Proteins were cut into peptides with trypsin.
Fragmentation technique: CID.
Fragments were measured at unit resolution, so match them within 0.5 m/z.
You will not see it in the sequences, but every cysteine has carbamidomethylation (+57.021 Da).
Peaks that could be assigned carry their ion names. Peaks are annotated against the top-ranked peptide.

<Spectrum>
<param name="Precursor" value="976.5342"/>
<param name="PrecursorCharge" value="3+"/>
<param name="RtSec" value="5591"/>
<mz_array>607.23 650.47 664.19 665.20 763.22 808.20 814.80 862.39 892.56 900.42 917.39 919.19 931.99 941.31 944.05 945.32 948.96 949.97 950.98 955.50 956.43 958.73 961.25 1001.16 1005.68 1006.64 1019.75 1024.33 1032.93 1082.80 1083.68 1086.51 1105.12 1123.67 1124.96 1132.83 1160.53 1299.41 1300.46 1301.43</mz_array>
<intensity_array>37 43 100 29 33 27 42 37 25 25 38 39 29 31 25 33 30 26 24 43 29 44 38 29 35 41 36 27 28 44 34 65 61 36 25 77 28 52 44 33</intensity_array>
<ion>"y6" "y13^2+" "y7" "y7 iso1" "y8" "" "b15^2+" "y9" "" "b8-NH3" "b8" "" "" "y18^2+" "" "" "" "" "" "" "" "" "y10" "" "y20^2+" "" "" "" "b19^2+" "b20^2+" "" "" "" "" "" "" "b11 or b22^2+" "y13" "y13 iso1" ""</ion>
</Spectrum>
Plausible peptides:
* LQDVFNTVGADIIQLPQIVVVGTQSSGK selected as M+1 | 90%
Formula: C130H216N34O42
Bond coverage: 8 of 27